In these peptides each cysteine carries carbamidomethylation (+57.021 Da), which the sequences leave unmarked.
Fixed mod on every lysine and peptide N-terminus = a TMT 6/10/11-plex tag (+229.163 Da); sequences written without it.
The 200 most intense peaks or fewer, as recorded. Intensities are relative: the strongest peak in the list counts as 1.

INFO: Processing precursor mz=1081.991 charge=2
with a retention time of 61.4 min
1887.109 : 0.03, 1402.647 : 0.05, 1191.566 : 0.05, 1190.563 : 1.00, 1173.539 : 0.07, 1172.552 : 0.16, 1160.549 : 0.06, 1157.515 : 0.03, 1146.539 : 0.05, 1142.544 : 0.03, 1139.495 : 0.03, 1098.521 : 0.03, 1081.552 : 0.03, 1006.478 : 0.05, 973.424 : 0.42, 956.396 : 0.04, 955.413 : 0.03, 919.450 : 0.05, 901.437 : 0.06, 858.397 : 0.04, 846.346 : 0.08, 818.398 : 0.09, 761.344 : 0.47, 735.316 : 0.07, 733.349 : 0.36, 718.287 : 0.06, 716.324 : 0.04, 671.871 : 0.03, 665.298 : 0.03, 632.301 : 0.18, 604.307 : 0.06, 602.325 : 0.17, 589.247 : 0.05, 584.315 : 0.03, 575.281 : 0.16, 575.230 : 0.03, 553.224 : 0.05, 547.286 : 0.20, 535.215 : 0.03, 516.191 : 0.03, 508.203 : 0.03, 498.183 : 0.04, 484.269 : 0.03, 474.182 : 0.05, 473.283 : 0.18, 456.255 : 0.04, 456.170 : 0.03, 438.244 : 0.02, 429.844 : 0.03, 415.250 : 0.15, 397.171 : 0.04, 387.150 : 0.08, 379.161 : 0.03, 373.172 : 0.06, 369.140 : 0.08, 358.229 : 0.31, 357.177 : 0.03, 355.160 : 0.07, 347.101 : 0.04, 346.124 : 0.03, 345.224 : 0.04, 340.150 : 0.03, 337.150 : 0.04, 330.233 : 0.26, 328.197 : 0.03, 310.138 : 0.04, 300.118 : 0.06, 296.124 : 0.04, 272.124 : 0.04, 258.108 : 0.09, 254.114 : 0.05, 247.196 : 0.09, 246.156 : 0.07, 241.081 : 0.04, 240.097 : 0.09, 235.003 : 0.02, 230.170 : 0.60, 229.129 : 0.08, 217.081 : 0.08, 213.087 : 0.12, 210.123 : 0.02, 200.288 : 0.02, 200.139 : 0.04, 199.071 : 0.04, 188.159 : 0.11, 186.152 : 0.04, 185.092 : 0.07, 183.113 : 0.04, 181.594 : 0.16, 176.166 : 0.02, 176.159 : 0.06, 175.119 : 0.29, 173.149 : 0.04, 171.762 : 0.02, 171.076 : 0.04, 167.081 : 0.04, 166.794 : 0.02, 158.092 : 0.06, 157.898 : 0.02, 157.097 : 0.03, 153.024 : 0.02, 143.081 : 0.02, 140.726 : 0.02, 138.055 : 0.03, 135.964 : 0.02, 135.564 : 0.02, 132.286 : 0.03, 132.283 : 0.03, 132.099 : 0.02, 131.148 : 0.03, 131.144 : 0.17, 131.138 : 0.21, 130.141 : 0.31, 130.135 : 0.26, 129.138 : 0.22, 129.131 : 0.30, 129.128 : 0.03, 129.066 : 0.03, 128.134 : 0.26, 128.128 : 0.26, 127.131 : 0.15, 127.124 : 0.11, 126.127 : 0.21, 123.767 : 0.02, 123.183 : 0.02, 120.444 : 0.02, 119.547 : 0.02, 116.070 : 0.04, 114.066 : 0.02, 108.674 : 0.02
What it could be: {"QGCGEPDPSSTSEEQVAR": "near certain"}
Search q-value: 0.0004; Organism: Sus scrofa; Measured neutral mass: 2161.967 Da
Fragment matches: y1 (175.12) | y2 (246.16) | y3 (345.22) | y4 (473.28) | y5 (602.33) | y7 (818.40) | y8 (919.45) | y9 (1006.48) | y11 (1190.56) | y13 (1402.65) | b1 (358.23) | b2 (415.25) | b3 (575.28) | b4 (632.30) | b5 (761.34) | b6 (858.40) | b7 (973.42) | b9 (1157.52) | y1-NH3 (158.09) | y2-NH3 (229.13) | y3-NH3 (328.20) | y4-NH3 (456.26) | y5-H2O (584.32) | y8-H2O (901.44) | y11-H2O (1172.55) | y11-NH3 (1173.54) | b7-H2O (955.41) | b7-NH3 (956.40) | b9-H2O (1139.50) | a1 (330.23) | a3 (547.29) | a4 (604.31) | a5 (733.35) | int PS-CO (157.10) | int PS-H2O (167.08) | int PS (185.09) | int SE-H2O (199.07) | int PD (213.09) | int SE (217.08) | int EQ-H2O (240.10) | int PSS-H2O (254.11) | int EQ (258.11) | int PSS (272.12) | int DPS (300.12) | int PDP (310.14) | int SEE (346.12) | int CGE (347.10) | int EQV (357.18) | int EEQ-H2O (369.14) | int PSST (373.17) | int EEQ (387.15) | int PDPS (397.17) | int SEEQ (474.18) | int PSSTSE (589.25) | whole tag (230.17) | reporter ion (126.13) | reporter ion (127.12) | reporter ion (127.13) | reporter ion (128.13) | reporter ion (128.13) | reporter ion (129.13) | reporter ion (129.13) | reporter ion (129.14) | reporter ion (130.14) | reporter ion (130.14) | reporter ion (131.14) | reporter ion (131.14) | reporter ion (131.15) | y11 iso1 (1191.57)

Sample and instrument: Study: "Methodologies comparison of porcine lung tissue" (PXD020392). The sample was sourced from Sus scrofa domesticus. Digest: trypsin. MS instrument: Orbitrap Fusion Lumos | fragmentation: HCD.